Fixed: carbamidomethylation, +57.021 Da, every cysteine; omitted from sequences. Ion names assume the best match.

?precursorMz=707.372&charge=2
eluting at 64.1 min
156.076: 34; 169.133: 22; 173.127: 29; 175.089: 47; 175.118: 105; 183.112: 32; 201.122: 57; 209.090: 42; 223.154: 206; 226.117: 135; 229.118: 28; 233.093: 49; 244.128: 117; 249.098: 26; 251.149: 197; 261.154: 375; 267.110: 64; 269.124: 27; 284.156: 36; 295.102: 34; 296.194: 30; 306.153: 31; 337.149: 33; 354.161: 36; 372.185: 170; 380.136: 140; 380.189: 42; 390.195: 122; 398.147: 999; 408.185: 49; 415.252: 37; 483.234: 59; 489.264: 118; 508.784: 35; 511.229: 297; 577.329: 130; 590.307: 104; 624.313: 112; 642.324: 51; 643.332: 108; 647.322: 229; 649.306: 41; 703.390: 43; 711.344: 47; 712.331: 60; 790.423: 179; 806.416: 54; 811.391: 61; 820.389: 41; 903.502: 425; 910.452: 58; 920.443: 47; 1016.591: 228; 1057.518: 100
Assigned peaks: -
Possible sequences: unidentified
Observed mass: 1412.729 Da

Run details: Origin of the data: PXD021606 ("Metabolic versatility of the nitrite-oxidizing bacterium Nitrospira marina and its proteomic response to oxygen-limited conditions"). Sample organism: Nitrospira marina Nb-295. Sample conditions: strain: Nb-295; material: cells. The digest was prepared with trypsin. Run on Q Exactive.